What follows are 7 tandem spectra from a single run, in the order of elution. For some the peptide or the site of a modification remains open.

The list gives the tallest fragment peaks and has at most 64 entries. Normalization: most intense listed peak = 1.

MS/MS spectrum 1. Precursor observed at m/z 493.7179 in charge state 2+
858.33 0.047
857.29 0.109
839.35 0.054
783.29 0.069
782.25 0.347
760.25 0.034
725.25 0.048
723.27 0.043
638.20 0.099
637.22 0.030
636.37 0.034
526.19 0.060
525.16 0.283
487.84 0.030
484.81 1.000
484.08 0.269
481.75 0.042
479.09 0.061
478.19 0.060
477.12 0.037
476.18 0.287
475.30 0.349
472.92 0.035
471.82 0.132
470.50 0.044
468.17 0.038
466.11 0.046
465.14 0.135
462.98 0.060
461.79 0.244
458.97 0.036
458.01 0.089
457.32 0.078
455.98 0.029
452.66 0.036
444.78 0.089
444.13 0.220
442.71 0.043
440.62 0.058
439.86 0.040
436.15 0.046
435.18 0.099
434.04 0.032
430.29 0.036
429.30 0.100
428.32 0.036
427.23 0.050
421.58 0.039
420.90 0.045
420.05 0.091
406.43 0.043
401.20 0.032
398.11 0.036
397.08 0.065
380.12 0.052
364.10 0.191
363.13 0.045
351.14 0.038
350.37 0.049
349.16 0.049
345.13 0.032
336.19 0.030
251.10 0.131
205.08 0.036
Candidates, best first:
- GM(+15.99)GSLGAM(+31.99)SK - highly likely
Modified residues: oxidation on M2 and dioxidation on M8
Organism: Escherichia coli
Fragment annotation:
858.33 0.047 = ?
857.29 0.109 = ?
839.35 0.054 = ?
783.29 0.069 = y8+i
782.25 0.347 = y8
760.25 0.034 = ?
725.25 0.048 = y7
723.27 0.043 = ?
638.20 0.099 = y6
637.22 0.030 = ?
636.37 0.034 = ?
526.19 0.060 = y5+i
525.16 0.283 = y5
487.84 0.030 = ?
484.81 1.000 = prec-H2O²⁺
484.08 0.269 = ?
481.75 0.042 = ?
479.09 0.061 = ?
478.19 0.060 = ?
477.12 0.037 = ?
476.18 0.287 = ?
475.30 0.349 = ?
472.92 0.035 = ?
471.82 0.132 = ?
470.50 0.044 = ?
468.17 0.038 = y4
466.11 0.046 = ?
465.14 0.135 = y9²⁺
462.98 0.060 = ?
461.79 0.244 = ?
458.97 0.036 = ?
458.01 0.089 = ?
457.32 0.078 = ?
455.98 0.029 = ?
452.66 0.036 = ?
444.78 0.089 = ?
444.13 0.220 = b5-H2O
442.71 0.043 = ?
440.62 0.058 = ?
439.86 0.040 = ?
436.15 0.046 = ?
435.18 0.099 = ?
434.04 0.032 = ?
430.29 0.036 = ?
429.30 0.100 = ?
428.32 0.036 = ?
427.23 0.050 = ?
421.58 0.039 = ?
420.90 0.045 = ?
420.05 0.091 = ?
406.43 0.043 = ?
401.20 0.032 = ?
398.11 0.036 = ?
397.08 0.065 = y3
380.12 0.052 = y3-NH3
364.10 0.191 = ?
363.13 0.045 = ?
351.14 0.038 = ?
350.37 0.049 = ?
349.16 0.049 = b4
345.13 0.032 = ?
336.19 0.030 = ?
251.10 0.131 = ?
205.08 0.036 = b2

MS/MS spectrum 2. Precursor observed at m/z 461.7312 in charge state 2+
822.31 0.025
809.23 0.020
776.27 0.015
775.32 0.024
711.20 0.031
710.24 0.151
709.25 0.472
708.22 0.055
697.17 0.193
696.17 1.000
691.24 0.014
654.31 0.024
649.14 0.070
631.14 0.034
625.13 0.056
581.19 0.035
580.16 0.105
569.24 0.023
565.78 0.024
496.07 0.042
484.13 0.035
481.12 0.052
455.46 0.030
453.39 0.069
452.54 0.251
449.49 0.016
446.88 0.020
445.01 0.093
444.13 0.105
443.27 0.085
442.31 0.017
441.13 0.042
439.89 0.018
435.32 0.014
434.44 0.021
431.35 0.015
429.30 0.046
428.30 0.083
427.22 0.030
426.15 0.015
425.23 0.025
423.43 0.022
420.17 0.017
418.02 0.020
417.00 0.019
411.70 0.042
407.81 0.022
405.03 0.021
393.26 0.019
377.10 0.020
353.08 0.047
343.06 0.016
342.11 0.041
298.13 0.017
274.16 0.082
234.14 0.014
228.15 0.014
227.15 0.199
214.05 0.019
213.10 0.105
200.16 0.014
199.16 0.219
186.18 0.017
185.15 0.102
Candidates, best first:
- LIAEAM(+31.99)DK - highly likely
Modified residues: dioxidation on M6
Organism: Escherichia coli
Fragment annotation:
822.31 0.025 = ?
809.23 0.020 = y7
776.27 0.015 = ?
775.32 0.024 = ?
711.20 0.031 = ?
710.24 0.151 = ?
709.25 0.472 = ?
708.22 0.055 = ?
697.17 0.193 = y6+i
696.17 1.000 = y6
691.24 0.014 = ?
654.31 0.024 = ?
649.14 0.070 = ?
631.14 0.034 = ?
625.13 0.056 = y5
581.19 0.035 = ?
580.16 0.105 = ?
569.24 0.023 = ?
565.78 0.024 = ?
496.07 0.042 = y4
484.13 0.035 = ?
481.12 0.052 = ?
455.46 0.030 = ?
453.39 0.069 = ?
452.54 0.251 = prec-H2O²⁺
449.49 0.016 = ?
446.88 0.020 = ?
445.01 0.093 = ?
444.13 0.105 = ?
443.27 0.085 = ?
442.31 0.017 = ?
441.13 0.042 = ?
439.89 0.018 = ?
435.32 0.014 = ?
434.44 0.021 = ?
431.35 0.015 = ?
429.30 0.046 = ?
428.30 0.083 = ?
427.22 0.030 = b4
426.15 0.015 = ?
425.23 0.025 = y3
423.43 0.022 = ?
420.17 0.017 = ?
418.02 0.020 = ?
417.00 0.019 = ?
411.70 0.042 = ?
407.81 0.022 = ?
405.03 0.021 = ?
393.26 0.019 = ?
377.10 0.020 = ?
353.08 0.047 = ?
343.06 0.016 = ?
342.11 0.041 = ?
298.13 0.017 = ?
274.16 0.082 = ?
234.14 0.014 = ?
228.15 0.014 = ?
227.15 0.199 = b2
214.05 0.019 = ?
213.10 0.105 = ?
200.16 0.014 = ?
199.16 0.219 = a2
186.18 0.017 = ?
185.15 0.102 = ?

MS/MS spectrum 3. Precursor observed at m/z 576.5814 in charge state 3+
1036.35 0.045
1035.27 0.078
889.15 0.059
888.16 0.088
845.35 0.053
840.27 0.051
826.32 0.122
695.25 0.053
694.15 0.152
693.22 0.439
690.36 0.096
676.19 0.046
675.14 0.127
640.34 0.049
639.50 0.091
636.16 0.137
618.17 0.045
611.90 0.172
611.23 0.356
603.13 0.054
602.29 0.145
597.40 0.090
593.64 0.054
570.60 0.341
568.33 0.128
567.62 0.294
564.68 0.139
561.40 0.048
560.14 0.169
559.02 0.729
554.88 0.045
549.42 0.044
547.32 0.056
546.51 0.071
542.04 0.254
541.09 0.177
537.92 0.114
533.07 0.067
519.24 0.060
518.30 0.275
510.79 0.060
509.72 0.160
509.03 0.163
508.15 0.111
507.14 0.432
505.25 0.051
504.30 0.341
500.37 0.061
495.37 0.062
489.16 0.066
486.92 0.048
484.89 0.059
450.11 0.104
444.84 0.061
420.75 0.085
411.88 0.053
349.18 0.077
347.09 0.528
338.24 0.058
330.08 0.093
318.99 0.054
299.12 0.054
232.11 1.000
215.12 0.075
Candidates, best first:
- LGSHNDM(+31.99)TFGEGTSSR - less likely
Fragment annotation:
1036.35 0.045 = b9+i
1035.27 0.078 = b9
889.15 0.059 = b8+i
888.16 0.088 = b8
845.35 0.053 = ?
840.27 0.051 = y8
826.32 0.122 = ?
695.25 0.053 = ?
694.15 0.152 = y7+i
693.22 0.439 = y7
690.36 0.096 = b13²⁺
676.19 0.046 = ?
675.14 0.127 = y7-H2O
640.34 0.049 = ?
639.50 0.091 = b12²⁺
636.16 0.137 = y6
618.17 0.045 = y6-H2O
611.90 0.172 = ?
611.23 0.356 = b11²⁺
603.13 0.054 = ?
602.29 0.145 = b11-H2O²⁺
597.40 0.090 = ?
593.64 0.054 = ?
570.60 0.341 = prec-H2O³⁺
568.33 0.128 = ?
567.62 0.294 = ?
564.68 0.139 = ?
561.40 0.048 = ?
560.14 0.169 = ?
559.02 0.729 = ?
554.88 0.045 = ?
549.42 0.044 = ?
547.32 0.056 = ?
546.51 0.071 = ?
542.04 0.254 = ?
541.09 0.177 = ?
537.92 0.114 = ?
533.07 0.067 = ?
519.24 0.060 = ?
518.30 0.275 = b9²⁺
510.79 0.060 = ?
509.72 0.160 = ?
509.03 0.163 = b5 or b9-H2O²⁺
508.15 0.111 = y5+i
507.14 0.432 = y5
505.25 0.051 = ?
504.30 0.341 = ?
500.37 0.061 = ?
495.37 0.062 = ?
489.16 0.066 = y5-H2O
486.92 0.048 = ?
484.89 0.059 = ?
450.11 0.104 = y4
444.84 0.061 = b8²⁺
420.75 0.085 = y8²⁺
411.88 0.053 = ?
349.18 0.077 = y3
347.09 0.528 = y7²⁺
338.24 0.058 = ?
330.08 0.093 = ?
318.99 0.054 = ?
299.12 0.054 = ?
232.11 1.000 = ?
215.12 0.075 = ?

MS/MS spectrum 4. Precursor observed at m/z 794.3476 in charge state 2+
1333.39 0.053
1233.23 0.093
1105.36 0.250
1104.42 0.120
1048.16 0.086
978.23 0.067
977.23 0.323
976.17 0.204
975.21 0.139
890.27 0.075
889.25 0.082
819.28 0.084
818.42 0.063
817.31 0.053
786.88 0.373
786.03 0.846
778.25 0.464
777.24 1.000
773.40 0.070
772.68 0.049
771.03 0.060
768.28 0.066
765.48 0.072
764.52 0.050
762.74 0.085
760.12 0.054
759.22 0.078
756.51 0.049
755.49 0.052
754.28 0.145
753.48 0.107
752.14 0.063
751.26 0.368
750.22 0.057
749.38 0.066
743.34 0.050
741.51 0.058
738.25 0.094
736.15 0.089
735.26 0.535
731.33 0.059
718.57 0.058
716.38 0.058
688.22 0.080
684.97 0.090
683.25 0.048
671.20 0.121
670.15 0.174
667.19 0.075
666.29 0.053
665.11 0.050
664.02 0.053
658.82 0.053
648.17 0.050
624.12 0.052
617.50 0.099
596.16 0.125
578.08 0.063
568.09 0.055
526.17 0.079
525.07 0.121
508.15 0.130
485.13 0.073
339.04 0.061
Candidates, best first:
- QQVEGASAM(+15.99)GQM(+31.99)FR - less likely
Fragment annotation:
1333.39 0.053 = ?
1233.23 0.093 = ?
1105.36 0.250 = ?
1104.42 0.120 = ?
1048.16 0.086 = ?
978.23 0.067 = ?
977.23 0.323 = ?
976.17 0.204 = ?
975.21 0.139 = y8 or b10
890.27 0.075 = ?
889.25 0.082 = ?
819.28 0.084 = ?
818.42 0.063 = ?
817.31 0.053 = y6
786.88 0.373 = ?
786.03 0.846 = prec-NH3²⁺
778.25 0.464 = ?
777.24 1.000 = ?
773.40 0.070 = ?
772.68 0.049 = ?
771.03 0.060 = b8
768.28 0.066 = ?
765.48 0.072 = ?
764.52 0.050 = ?
762.74 0.085 = ?
760.12 0.054 = ?
759.22 0.078 = ?
756.51 0.049 = ?
755.49 0.052 = ?
754.28 0.145 = b8-NH3
753.48 0.107 = ?
752.14 0.063 = ?
751.26 0.368 = ?
750.22 0.057 = ?
749.38 0.066 = ?
743.34 0.050 = ?
741.51 0.058 = ?
738.25 0.094 = ?
736.15 0.089 = ?
735.26 0.535 = ?
731.33 0.059 = ?
718.57 0.058 = ?
716.38 0.058 = ?
688.22 0.080 = ?
684.97 0.090 = ?
683.25 0.048 = b7-NH3
671.20 0.121 = ?
670.15 0.174 = y5
667.19 0.075 = ?
666.29 0.053 = y12²⁺
665.11 0.050 = ?
664.02 0.053 = ?
658.82 0.053 = ?
648.17 0.050 = ?
624.12 0.052 = ?
617.50 0.099 = ?
596.16 0.125 = b6-NH3
578.08 0.063 = ?
568.09 0.055 = ?
526.17 0.079 = ?
525.07 0.121 = b5-NH3
508.15 0.130 = ?
485.13 0.073 = ?
339.04 0.061 = b3-NH3

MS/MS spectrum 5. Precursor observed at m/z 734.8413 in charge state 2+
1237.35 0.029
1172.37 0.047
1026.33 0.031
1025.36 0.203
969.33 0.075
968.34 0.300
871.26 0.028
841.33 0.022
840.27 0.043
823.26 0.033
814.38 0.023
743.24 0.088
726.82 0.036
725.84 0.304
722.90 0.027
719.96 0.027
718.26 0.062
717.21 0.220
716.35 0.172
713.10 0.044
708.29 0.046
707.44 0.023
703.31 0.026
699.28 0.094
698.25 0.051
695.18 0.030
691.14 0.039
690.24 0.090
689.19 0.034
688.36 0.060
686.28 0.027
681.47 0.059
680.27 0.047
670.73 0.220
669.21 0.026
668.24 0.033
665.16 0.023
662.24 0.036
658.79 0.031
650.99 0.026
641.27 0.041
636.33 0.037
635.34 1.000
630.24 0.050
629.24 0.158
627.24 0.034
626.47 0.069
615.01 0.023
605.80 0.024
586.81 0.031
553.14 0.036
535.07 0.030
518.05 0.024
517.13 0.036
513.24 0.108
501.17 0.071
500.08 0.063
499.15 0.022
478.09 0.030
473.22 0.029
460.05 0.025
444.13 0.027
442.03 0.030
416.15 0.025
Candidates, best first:
- AGAPFGPGANP(+15.99)M(+15.99)HGR - about even
- AGAPFGPGANPM(+15.99)H(+15.99)GR - less likely
Fragment annotation for the leading candidate:
1237.35 0.029 = ?
1172.37 0.047 = y11
1026.33 0.031 = y10+i
1025.36 0.203 = y10
969.33 0.075 = y9+i
968.34 0.300 = y9
871.26 0.028 = y8
841.33 0.022 = b10+i
840.27 0.043 = b10
823.26 0.033 = b10-NH3
814.38 0.023 = y7
743.24 0.088 = y6
726.82 0.036 = ?
725.84 0.304 = prec-H2O²⁺
722.90 0.027 = ?
719.96 0.027 = ?
718.26 0.062 = ?
717.21 0.220 = ?
716.35 0.172 = ?
713.10 0.044 = ?
708.29 0.046 = b9-H2O
707.44 0.023 = ?
703.31 0.026 = ?
699.28 0.094 = y14²⁺
698.25 0.051 = a9
695.18 0.030 = ?
691.14 0.039 = ?
690.24 0.090 = ?
689.19 0.034 = ?
688.36 0.060 = ?
686.28 0.027 = ?
681.47 0.059 = ?
680.27 0.047 = ?
670.73 0.220 = y13²⁺
669.21 0.026 = ?
668.24 0.033 = ?
665.16 0.023 = ?
662.24 0.036 = ?
658.79 0.031 = ?
650.99 0.026 = ?
641.27 0.041 = ?
636.33 0.037 = ?
635.34 1.000 = y12²⁺
630.24 0.050 = y5+i
629.24 0.158 = y5
627.24 0.034 = ?
626.47 0.069 = ?
615.01 0.023 = ?
605.80 0.024 = ?
586.81 0.031 = ?
553.14 0.036 = ?
535.07 0.030 = ?
518.05 0.024 = ?
517.13 0.036 = ?
513.24 0.108 = y10²⁺
501.17 0.071 = b6
500.08 0.063 = ?
499.15 0.022 = y4-NH3
478.09 0.030 = ?
473.22 0.029 = a6
460.05 0.025 = ?
444.13 0.027 = b5
442.03 0.030 = ?
416.15 0.025 = a5

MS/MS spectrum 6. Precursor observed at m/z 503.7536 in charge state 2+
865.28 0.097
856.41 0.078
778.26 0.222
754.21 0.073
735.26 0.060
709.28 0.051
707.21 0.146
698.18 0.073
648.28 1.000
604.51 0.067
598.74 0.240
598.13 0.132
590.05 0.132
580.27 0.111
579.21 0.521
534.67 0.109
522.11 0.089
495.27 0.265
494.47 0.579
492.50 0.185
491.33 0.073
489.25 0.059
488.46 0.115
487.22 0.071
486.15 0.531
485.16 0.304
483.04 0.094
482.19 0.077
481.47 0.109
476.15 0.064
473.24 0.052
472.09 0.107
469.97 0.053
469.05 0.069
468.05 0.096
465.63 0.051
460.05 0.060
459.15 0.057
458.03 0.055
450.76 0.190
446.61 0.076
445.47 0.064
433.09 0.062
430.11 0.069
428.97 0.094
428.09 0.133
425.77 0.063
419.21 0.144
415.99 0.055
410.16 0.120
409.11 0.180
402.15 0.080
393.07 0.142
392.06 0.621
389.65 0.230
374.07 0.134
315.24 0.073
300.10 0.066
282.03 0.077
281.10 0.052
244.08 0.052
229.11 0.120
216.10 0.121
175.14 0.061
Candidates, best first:
- LDAQGIM(+31.99)AR - highly likely
Modified residues: dioxidation on M7
Organism: Escherichia coli
Fragment annotation:
865.28 0.097 = ?
856.41 0.078 = ?
778.26 0.222 = y7
754.21 0.073 = ?
735.26 0.060 = ?
709.28 0.051 = ?
707.21 0.146 = y6
698.18 0.073 = ?
648.28 1.000 = ?
604.51 0.067 = ?
598.74 0.240 = ?
598.13 0.132 = b6
590.05 0.132 = ?
580.27 0.111 = ?
579.21 0.521 = y5
534.67 0.109 = ?
522.11 0.089 = y4
495.27 0.265 = ?
494.47 0.579 = prec-H2O²⁺
492.50 0.185 = ?
491.33 0.073 = ?
489.25 0.059 = ?
488.46 0.115 = ?
487.22 0.071 = ?
486.15 0.531 = ?
485.16 0.304 = b5
483.04 0.094 = ?
482.19 0.077 = ?
481.47 0.109 = ?
476.15 0.064 = ?
473.24 0.052 = ?
472.09 0.107 = ?
469.97 0.053 = ?
469.05 0.069 = ?
468.05 0.096 = b5-NH3
465.63 0.051 = ?
460.05 0.060 = ?
459.15 0.057 = ?
458.03 0.055 = ?
450.76 0.190 = ?
446.61 0.076 = ?
445.47 0.064 = ?
433.09 0.062 = ?
430.11 0.069 = ?
428.97 0.094 = ?
428.09 0.133 = b4
425.77 0.063 = ?
419.21 0.144 = ?
415.99 0.055 = ?
410.16 0.120 = ?
409.11 0.180 = y3
402.15 0.080 = ?
393.07 0.142 = y3-NH3+i
392.06 0.621 = y3-NH3
389.65 0.230 = y7²⁺
374.07 0.134 = ?
315.24 0.073 = ?
300.10 0.066 = b3
282.03 0.077 = b3-H2O
281.10 0.052 = ?
244.08 0.052 = ?
229.11 0.120 = b2
216.10 0.121 = ?
175.14 0.061 = y1

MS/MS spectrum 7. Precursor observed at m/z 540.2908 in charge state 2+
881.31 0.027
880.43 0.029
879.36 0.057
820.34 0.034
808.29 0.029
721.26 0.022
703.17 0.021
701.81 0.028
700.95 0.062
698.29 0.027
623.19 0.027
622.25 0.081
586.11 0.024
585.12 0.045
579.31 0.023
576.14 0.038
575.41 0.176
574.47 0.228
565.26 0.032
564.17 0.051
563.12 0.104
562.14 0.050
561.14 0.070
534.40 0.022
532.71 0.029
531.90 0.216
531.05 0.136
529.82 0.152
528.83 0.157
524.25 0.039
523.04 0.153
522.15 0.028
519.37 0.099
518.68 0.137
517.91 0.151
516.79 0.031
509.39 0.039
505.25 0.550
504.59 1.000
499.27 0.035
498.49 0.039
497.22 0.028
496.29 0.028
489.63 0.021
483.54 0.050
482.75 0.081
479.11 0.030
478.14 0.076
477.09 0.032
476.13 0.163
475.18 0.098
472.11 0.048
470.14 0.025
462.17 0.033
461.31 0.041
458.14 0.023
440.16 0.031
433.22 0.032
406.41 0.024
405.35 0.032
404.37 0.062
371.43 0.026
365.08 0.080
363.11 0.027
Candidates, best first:
- VTASVGSW(+31.99)IK - about even
Fragment annotation:
881.31 0.027 = ?
880.43 0.029 = y8+i
879.36 0.057 = y8
820.34 0.034 = b8
808.29 0.029 = y7
721.26 0.022 = y6
703.17 0.021 = ?
701.81 0.028 = ?
700.95 0.062 = ?
698.29 0.027 = ?
623.19 0.027 = y5+i
622.25 0.081 = y5
586.11 0.024 = ?
585.12 0.045 = ?
579.31 0.023 = ?
576.14 0.038 = ?
575.41 0.176 = ?
574.47 0.228 = ?
565.26 0.032 = ?
564.17 0.051 = ?
563.12 0.104 = ?
562.14 0.050 = ?
561.14 0.070 = ?
534.40 0.022 = ?
532.71 0.029 = ?
531.90 0.216 = ?
531.05 0.136 = ?
529.82 0.152 = ?
528.83 0.157 = ?
524.25 0.039 = ?
523.04 0.153 = ?
522.15 0.028 = ?
519.37 0.099 = ?
518.68 0.137 = ?
517.91 0.151 = ?
516.79 0.031 = ?
509.39 0.039 = ?
505.25 0.550 = ?
504.59 1.000 = ?
499.27 0.035 = ?
498.49 0.039 = ?
497.22 0.028 = ?
496.29 0.028 = ?
489.63 0.021 = ?
483.54 0.050 = ?
482.75 0.081 = ?
479.11 0.030 = y3+i
478.14 0.076 = y3
477.09 0.032 = ?
476.13 0.163 = ?
475.18 0.098 = ?
472.11 0.048 = ?
470.14 0.025 = ?
462.17 0.033 = ?
461.31 0.041 = ?
458.14 0.023 = b5
440.16 0.031 = ?
433.22 0.032 = ?
406.41 0.024 = ?
405.35 0.032 = ?
404.37 0.062 = ?
371.43 0.026 = ?
365.08 0.080 = ?
363.11 0.027 = ?

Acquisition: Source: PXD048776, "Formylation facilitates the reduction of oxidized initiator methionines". The material is from Escherichia coli. Peptides were produced with trypsin as the protease. Peptides were fragmented with CID. Expect fragment mass errors of up to 0.5 m/z.